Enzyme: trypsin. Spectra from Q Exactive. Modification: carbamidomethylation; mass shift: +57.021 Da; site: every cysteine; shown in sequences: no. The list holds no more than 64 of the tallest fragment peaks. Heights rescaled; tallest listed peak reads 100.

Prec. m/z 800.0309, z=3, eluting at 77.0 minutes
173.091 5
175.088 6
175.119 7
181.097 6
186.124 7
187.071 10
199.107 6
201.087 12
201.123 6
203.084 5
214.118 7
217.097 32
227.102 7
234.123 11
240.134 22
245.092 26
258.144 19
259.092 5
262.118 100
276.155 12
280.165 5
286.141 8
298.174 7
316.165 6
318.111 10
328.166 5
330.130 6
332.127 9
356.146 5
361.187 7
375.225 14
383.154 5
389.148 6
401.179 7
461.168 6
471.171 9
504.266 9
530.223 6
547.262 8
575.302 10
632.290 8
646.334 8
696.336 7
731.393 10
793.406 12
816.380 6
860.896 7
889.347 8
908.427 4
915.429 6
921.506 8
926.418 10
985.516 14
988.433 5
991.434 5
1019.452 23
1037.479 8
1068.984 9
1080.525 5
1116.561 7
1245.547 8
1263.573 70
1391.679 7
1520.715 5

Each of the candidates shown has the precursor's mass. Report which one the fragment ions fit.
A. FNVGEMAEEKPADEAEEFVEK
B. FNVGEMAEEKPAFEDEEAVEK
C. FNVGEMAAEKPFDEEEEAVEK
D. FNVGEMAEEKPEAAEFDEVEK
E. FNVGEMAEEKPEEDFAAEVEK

Choice E, FNVGEMAEEKPEEDFAAEVEK. For the b and y ions, the match counts are 13 for A, 14 for B, 9 for C, 15 for D and 19 for E.

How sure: 0.99
Peak assignments: [(262.12, "b_2"), (1263.57, "y_11"), (245.09, "b_2-NH3"), (1019.45, "y_18(2+)"), (258.14, "y_2-H2O"), (375.23, "y_3"), (276.16, "y_2"), (793.41, "y_7"), (201.09, "int. AE"), (234.12, "a_2"), (575.30, "y_5"), (926.42, "y_16(2+)"), (187.07, "int. GE"), (318.11, "int. GEM"), (471.17, "int. PEED"), (1068.98, "y_19(2+)"), (332.13, "int. EMA"), (504.27, "y_4"), (646.33, "y_6"), (1037.48, "y_9"), (286.14, "int. VGE"), (632.29, "y_11(2+)"), (696.34, "y_12(2+)"), (860.90, "y_15(2+)"), (214.12, "int. NV"), (1391.68, "y_12"), (401.18, "b_4-NH3"), (186.12, "int. NV-CO"), (227.10, "int. PE"), (361.19, "b_3"), (461.17, "int. EMAE"), (199.11, "int. PE-CO"), (330.13, "int. AEE"), (389.15, "int. GEMA"), (530.22, "b_5-NH3"), (816.38, "y_14-H2O(2+)"), (203.08, "int. MA"), (259.09, "int. EE"), (356.15, "int. PEE"), (1520.72, "y_13"), (173.09, "int. AE-CO"), (908.43, "y_8")]